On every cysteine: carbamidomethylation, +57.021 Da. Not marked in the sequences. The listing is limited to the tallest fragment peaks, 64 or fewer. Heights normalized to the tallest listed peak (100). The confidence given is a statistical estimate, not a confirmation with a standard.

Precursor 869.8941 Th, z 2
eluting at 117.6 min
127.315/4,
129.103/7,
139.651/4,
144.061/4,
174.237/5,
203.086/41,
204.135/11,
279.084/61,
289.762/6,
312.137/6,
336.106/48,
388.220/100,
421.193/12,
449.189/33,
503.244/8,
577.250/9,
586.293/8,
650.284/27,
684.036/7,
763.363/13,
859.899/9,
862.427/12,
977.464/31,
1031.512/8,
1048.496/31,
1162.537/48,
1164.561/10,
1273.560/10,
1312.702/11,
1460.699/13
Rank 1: M[Oxidation]MGLQNADVIM[Oxidation]DPSGK
Confidence in the match: 55%
Also possible: MM[Oxidation]GLQNADVIM[Oxidation]DPSGK (45%)
Same sequence; the site is what is uncertain.
Source protein: Iron-sulfur cluster carrier protein (mrp, Q9ZMM5)
Position in protein: 144-159
Species: Helicobacter pylori
Observed mass: 1737.774 Da
Fragment assignments (best match): [(129.103, "y1-H2O"), (204.135, "y2"), (279.084, "b2"), (336.106, "b3"), (388.220, "y4"), (421.193, "a4"), (449.189, "b4"), (503.244, "y5"), (577.250, "b5"), (650.284, "y6"), (763.363, "y7"), (862.427, "y8"), (977.464, "y9"), (1048.496, "y10"), (1162.537, "y11"), (1273.560, "y12-NH3"), (1460.699, "y14")]

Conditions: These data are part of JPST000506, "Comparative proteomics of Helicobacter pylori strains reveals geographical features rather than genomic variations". Proteolysis: trypsin.